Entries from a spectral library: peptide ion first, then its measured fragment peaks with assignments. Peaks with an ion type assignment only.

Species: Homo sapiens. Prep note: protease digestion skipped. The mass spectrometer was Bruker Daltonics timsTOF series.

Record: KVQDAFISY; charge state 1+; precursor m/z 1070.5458
414.189 ... 6 (int(VQDA))
453.234 ... 3 (b4-H2O)
454.231 ... 7 (b4-NH3)
462.194 ... 8 (int(QDAF))
471.246 ... 8 (b4)
514.298 ... 4 (a5)
524.279 ... 2 (b5-H2O)
542.292 ... 7 (b5)
661.362 ... 13 (a6)
671.341 ... 5 (b6-H2O)
672.332 ... 8 (b6-NH3)
689.353 ... 55 (b6)
774.442 ... 19 (a7)
784.424 ... 3 (b7-H2O)
785.410 ... 4 (b7-NH3)
802.441 ... 100 (b7)
843.373 ... 3 (y7)
871.468 ... 6 (b8-H2O)
889.474 ... 33 (b8)
1052.535 ... 11 (parent-H2O)
Assignment confidence: secure, 99%

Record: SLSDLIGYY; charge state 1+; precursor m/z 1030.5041
316.146 ... 15 (int(LSD))
345.136 ... 10 (y2)
385.169 ... 43 (b4-H2O)
402.152 ... 10 (y3)
403.177 ... 100 (b4)
488.262 ... 25 (a5)
498.248 ... 92 (b5-H2O)
515.269 ... 11 (y4)
516.263 ... 95 (b5)
601.354 ... 34 (a6)
611.334 ... 37 (b6-H2O)
629.349 ... 16 (b6)
668.353 ... 34 (b7-H2O)
686.368 ... 26 (b7)
831.412 ... 33 (b8-H2O)
849.440 ... 23 (b8)
1012.497 ... 12 (parent-H2O)
Assignment confidence: secure, 99%

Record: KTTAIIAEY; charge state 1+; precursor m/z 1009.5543
274.141 ... 6 (int(TTA))
385.200 ... 4 (b4-NH3)
387.216 ... 4 (int(TTAI))
402.228 ... 7 (b4)
487.319 ... 25 (a5)
495.234 ... 7 (y4)
497.308 ... 8 (b5-H2O)
515.313 ... 60 (b5)
600.407 ... 12 (a6)
610.392 ... 5 (b6-H2O)
628.399 ... 100 (b6)
671.445 ... 15 (a7)
679.353 ... 4 (y6)
681.436 ... 6 (b7-H2O)
699.431 ... 58 (b7)
800.484 ... 10 (a8)
810.462 ... 12 (b8-H2O)
828.475 ... 98 (b8)
991.543 ... 16 (parent-H2O)
Assignment confidence: secure, 99%

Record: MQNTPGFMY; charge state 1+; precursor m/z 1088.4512
302.146 ... 6 (int(PGF))
374.148 ... 5 (b3)
433.183 ... 9 (int(PGFM))
457.181 ... 5 (b4-H2O)
475.198 ... 5 (b4)
517.231 ... 3 (y4)
614.258 ... 100 (y5)
629.259 ... 4 (b6)
715.298 ... 12 (y6)
758.307 ... 8 (b7-H2O)
776.324 ... 14 (b7)
811.319 ... 10 (y7-H2O)
829.354 ... 4 (y7)
889.371 ... 5 (b8-H2O)
890.352 ... 8 (b8-NH3)
907.375 ... 18 (b8)
1070.436 ... 10 (parent-H2O)
1071.435 ... 20 (parent-NH3)
Assignment confidence: secure, 99%

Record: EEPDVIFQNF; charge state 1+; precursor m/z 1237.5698
276.129 ... 4 (int(FQ))
312.148 ... 13 (int(PDV))
408.183 ... 10 (y3)
425.235 ... 13 (int(PDVI))
441.191 ... 4 (int(EPDV))
503.255 ... 4 (int(IFQN))
542.241 ... 7 (a5)
552.227 ... 25 (b5-H2O)
555.249 ... 45 (y4)
570.237 ... 43 (b5)
572.303 ... 10 (int(PDVIF))
651.310 ... 13 (y5-NH3)
655.321 ... 15 (a6)
665.303 ... 20 (b6-H2O)
668.335 ... 33 (y5)
683.318 ... 77 (b6)
700.360 ... 21 (int(PDVIFQ))
767.400 ... 5 (y6)
802.396 ... 11 (a7)
812.380 ... 11 (b7-H2O)
830.388 ... 59 (b7)
930.446 ... 7 (a8)
941.420 ... 9 (b8-NH3)
958.445 ... 70 (b8)
962.456 ... 13 (y8-NH3)
979.485 ... 100 (y8)
1054.472 ... 4 (b9-H2O)
1055.466 ... 18 (b9-NH3)
1072.486 ... 41 (b9)
1219.561 ... 10 (parent-H2O)
1220.547 ... 60 (parent-NH3)
Assignment confidence: secure, 99%